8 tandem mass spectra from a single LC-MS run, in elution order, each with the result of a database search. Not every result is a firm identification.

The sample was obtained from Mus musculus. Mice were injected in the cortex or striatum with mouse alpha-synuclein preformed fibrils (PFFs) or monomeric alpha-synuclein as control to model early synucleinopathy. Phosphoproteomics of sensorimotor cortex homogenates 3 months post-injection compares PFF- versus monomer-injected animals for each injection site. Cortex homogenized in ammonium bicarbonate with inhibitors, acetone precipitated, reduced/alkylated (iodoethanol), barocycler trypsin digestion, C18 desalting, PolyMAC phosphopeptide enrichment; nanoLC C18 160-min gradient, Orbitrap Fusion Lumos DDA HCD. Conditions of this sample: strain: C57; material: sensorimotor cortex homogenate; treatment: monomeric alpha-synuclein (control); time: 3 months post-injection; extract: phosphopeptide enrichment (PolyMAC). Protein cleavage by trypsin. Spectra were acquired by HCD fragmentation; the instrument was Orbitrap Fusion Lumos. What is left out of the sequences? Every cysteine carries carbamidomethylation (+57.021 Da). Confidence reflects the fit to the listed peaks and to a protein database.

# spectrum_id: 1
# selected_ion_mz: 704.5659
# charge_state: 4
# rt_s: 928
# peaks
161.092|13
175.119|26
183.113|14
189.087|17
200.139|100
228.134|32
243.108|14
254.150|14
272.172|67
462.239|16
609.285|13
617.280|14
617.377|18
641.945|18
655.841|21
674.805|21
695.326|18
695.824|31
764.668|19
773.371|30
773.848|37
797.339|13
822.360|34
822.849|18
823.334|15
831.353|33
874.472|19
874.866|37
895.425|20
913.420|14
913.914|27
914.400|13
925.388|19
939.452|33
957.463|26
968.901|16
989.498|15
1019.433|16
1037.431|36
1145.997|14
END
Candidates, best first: {"NLAKPGVTSTSDS(ph)EDEDDQEGEKKR": "fairly high, 90%", "NLAKPGVTSTS(ph)DSEDEDDQEGEKKR": "very low, 10%"}
Matched peaks, taking the likeliest candidate: {"161.092": "internal-TS-CO", "175.119": "y1", "189.087": "internal-TS", "200.139": "a2", "228.134": "b2", "254.150": "b5-NH3++", "617.280": "y10++", "617.377": "y5", "674.805": "y11++", "831.353": "y14-H3PO4++", "874.472": "y7", "874.866": "y15-H3PO4++", "925.388": "y16-H3PO4++", "968.901": "y17-H3PO4++", "989.498": "y8", "1019.433": "y18-H3PO4++", "1145.997": "y21-H3PO4++"}

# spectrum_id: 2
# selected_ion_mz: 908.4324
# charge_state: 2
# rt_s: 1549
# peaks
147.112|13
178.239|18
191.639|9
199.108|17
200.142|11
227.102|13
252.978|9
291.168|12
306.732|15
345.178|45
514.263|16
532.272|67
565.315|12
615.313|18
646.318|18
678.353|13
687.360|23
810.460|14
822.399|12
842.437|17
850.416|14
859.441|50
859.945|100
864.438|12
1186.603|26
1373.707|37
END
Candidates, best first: {"KTDPEFSGKLT(ph)PGSSGK": "fairly high, 85%", "something unlisted": "very low, 15%"}
Matched peaks: {"147.112": "y1", "199.108": "internal-PE-CO", "227.102": "internal-PE", "291.168": "y3", "345.178": "b3", "514.263": "y6-H2O", "532.272": "y6", "615.313": "y7-H3PO4", "646.318": "internal-PEFSGK", "687.360": "y14-H3PO4++", "859.441": "parent-H3PO4++", "859.945": "parent-H3PO4++ isotope", "1186.603": "b11-H3PO4", "1373.707": "y14-H3PO4"}

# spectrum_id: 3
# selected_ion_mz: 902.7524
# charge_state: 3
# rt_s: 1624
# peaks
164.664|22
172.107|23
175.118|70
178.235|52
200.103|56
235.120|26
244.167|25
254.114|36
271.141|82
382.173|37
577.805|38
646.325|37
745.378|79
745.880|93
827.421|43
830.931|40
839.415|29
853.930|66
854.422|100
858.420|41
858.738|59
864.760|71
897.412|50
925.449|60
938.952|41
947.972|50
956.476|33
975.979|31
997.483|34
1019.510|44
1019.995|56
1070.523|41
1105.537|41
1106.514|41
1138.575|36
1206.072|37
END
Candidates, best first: {"QAAQATGS(ph)PHTSPTHGGGRPMPMPVR": "fairly high, 85%", "something unlisted": "very low, 15%"}
Matched peaks: {"172.107": "a2", "175.118": "y1", "200.103": "b2", "235.120": "internal-PH", "254.114": "b3-NH3", "271.141": "b3", "382.173": "b4-NH3", "577.805": "y11++", "646.325": "y12++", "745.378": "y14++", "745.880": "y14++ isotope", "827.421": "y7", "839.415": "y16++", "947.972": "y18-NH3++", "956.476": "y18++", "1019.510": "y20-H3PO4++", "1105.537": "y22-H3PO4++"}

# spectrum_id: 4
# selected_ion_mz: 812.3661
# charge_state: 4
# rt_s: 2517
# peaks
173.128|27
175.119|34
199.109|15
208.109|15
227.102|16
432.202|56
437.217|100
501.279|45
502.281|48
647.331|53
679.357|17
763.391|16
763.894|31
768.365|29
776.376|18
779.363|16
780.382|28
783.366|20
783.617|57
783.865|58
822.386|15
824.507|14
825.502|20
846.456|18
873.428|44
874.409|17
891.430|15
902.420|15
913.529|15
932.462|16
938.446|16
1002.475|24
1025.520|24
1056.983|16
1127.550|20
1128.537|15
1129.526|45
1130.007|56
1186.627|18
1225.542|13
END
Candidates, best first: {"QPSDSS(ph)IDKYVTRDEVAEASDPESKPCR": "very low, 20%", "QPSDS(ph)SIDKYVTRDEVAEASDPESKPCR": "very low, 20%", "QPS(ph)DSSIDKYVTRDEVAEASDPESKPCR": "very low, 15%", "QPSDSSIDKY(ph)VTRDEVAEASDPESKPCR": "very low, 15%", "something unlisted": "very low, 30%"}
Matched peaks, taking the likeliest candidate: {"175.119": "y1", "208.109": "b2-H2O", "432.202": "y3", "437.217": "y7++", "647.331": "y5", "776.376": "y6", "779.363": "b13++", "873.428": "y7", "1130.007": "b20++"}

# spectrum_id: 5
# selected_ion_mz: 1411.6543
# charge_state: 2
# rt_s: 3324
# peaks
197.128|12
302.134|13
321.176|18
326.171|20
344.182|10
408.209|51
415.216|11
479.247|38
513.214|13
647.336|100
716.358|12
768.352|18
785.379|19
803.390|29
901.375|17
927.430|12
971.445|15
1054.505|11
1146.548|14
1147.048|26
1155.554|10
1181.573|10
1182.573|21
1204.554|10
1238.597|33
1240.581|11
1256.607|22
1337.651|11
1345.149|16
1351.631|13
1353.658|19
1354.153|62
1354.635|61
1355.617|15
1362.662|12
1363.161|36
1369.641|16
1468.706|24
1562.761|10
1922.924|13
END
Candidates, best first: {"LTEAPSCSVSISHVGPIADSS(ph)PAASSSK": "medium, 75%", "LTEAPSCSVSISHVGPIADS(ph)SPAASSSK": "very low, 15%"}
Matched peaks, taking the likeliest candidate: {"197.128": "b2-H2O", "302.134": "internal-TEA", "321.176": "y3", "326.171": "b3-H2O", "344.182": "b3", "408.209": "y4", "415.216": "b4", "479.247": "y5", "647.336": "y7", "716.358": "y8-H3PO4", "803.390": "y9-H3PO4", "901.375": "y9", "927.430": "b9-H2O", "1155.554": "y24-H3PO4++", "1204.554": "y24++", "1256.607": "y14-H3PO4", "1351.631": "b13-H2O", "1362.662": "parent-H3PO4++", "1363.161": "parent-H3PO4++ isotope", "1369.641": "b13", "1468.706": "b14"}

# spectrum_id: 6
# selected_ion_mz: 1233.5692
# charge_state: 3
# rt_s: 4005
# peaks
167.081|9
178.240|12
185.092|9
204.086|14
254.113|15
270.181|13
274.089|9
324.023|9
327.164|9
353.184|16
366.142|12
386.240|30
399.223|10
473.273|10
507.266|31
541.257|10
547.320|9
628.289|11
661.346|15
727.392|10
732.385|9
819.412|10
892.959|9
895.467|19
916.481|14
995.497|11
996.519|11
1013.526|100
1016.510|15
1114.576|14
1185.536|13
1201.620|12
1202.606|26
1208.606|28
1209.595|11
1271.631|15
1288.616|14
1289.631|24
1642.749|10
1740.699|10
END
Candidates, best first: {"VGIVEPSSATSGDSDDAAPSSSSILS(ph)STPPSASTSPAAK": "very low, 15%", "VGIVEPSSATSGDSDDAAPSSSS(ph)ILSSTPPSASTSPAAK": "very low, 10%", "VGIVEPS(ph)SATSGDSDDAAPSSSSILSSTPPSASTSPAAK": "very low, 10%", "VGIVEPSSATSGDSDDAAPSSS(ph)SILSSTPPSASTSPAAK": "very low, 10%", "something unlisted": "low, 55%"}
Matched peaks, taking the likeliest candidate: {"167.081": "internal-PS-H2O", "185.092": "internal-PS", "270.181": "b3", "327.164": "internal-AAPS", "353.184": "internal-PPSA", "386.240": "y4", "399.223": "internal-GIVE", "473.273": "y5", "507.266": "y11++", "661.346": "y7", "732.385": "y8", "819.412": "y9", "916.481": "y10", "1013.526": "y11", "1114.576": "y12", "1201.620": "y13"}

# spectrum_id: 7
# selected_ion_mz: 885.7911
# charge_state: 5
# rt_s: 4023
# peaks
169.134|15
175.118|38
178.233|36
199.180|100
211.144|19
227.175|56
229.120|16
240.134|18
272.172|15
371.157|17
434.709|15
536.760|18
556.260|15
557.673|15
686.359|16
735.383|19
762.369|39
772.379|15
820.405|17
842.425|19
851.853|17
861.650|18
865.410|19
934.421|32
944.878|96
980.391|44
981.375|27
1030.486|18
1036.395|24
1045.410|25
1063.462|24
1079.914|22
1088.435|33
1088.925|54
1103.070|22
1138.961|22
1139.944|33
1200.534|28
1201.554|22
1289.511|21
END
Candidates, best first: {"LILDVEKTPT(ph)PLMANDSTETSEAGEEEEDHEGDSENKER": "low, 40%", "LILDVEKT(ph)PTPLMANDSTETSEAGEEEEDHEGDSENKER": "very low, 30%", "LILDVEKTPTPLMANDS(ph)TETSEAGEEEEDHEGDSENKER": "very low, 10%", "something unlisted": "very low, 20%"}
Matched peaks, taking the likeliest candidate: {"175.118": "y1", "199.180": "a2", "211.144": "internal-PL", "227.175": "b2", "229.120": "internal-LD", "762.369": "y6", "851.853": "y14++", "934.421": "y8", "944.878": "y16++", "980.391": "y17++", "1036.395": "y18-NH3++", "1063.462": "y9", "1079.914": "y19-NH3++", "1088.435": "y19++", "1138.961": "y20++", "1200.534": "y10"}

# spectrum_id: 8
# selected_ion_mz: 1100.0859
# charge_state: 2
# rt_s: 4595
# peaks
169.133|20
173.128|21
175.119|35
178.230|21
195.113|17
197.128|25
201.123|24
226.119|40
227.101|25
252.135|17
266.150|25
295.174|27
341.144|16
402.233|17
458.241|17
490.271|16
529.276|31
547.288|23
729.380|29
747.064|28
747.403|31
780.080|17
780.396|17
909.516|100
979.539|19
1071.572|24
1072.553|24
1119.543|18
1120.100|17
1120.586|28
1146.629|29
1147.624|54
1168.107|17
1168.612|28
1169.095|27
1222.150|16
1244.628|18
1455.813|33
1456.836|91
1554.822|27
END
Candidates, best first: {"TVFAGAVPVLPAS(ph)PPPKDSLR": "fairly high, 90%"}
Matched peaks: {"173.128": "a2", "175.119": "y1", "201.123": "b2", "458.241": "b5-H2O", "529.276": "b6-H2O", "547.288": "b6", "909.516": "y8", "1146.629": "y11-H3PO4", "1455.813": "y14-H3PO4"}